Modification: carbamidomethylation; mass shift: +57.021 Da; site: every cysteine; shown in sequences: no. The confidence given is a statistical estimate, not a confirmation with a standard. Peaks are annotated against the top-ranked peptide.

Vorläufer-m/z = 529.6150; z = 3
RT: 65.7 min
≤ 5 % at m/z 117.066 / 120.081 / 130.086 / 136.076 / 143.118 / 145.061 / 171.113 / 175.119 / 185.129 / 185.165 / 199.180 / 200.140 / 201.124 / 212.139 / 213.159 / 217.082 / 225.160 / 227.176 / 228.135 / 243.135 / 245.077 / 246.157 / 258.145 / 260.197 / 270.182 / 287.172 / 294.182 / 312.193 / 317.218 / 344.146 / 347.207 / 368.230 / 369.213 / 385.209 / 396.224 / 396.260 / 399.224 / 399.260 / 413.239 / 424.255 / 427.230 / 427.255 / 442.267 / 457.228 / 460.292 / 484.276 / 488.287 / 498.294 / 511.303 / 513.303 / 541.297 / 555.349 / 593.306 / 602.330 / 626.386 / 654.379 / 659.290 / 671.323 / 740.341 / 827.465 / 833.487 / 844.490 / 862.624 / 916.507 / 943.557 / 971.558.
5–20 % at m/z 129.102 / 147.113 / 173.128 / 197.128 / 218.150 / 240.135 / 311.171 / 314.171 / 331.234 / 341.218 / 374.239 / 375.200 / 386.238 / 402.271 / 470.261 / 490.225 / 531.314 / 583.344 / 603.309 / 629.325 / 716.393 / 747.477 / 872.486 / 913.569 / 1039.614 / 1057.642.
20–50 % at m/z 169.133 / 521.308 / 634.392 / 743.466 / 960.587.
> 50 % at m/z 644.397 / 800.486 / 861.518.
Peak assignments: y1 +R 175.119; y2 +A 246.157; y3 +E 375.200; y4 +D 490.225; y5 +I 603.309; y6 +L 716.393; y8 +SI 916.507; b2 +IV 213.159; b4 +DE 457.228; b6 +VD 671.323; b7-H2O 740.341; a2 185.165
What it could be:
  IVDEVDSILIDEAR - probable
Elemental formula: C68H115N17O26; Error: +2.0 ppm; Cleavages seen: 9 of 13; Observed mass: 1585.823 Da; Specificity: one end was not made by the enzyme

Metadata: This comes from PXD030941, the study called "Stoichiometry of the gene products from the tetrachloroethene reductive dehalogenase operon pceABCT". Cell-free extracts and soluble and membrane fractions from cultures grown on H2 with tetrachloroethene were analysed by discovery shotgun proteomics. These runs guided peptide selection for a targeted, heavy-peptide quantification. Digestion enzyme: trypsin. The measurements were made on Orbitrap Exploris 480.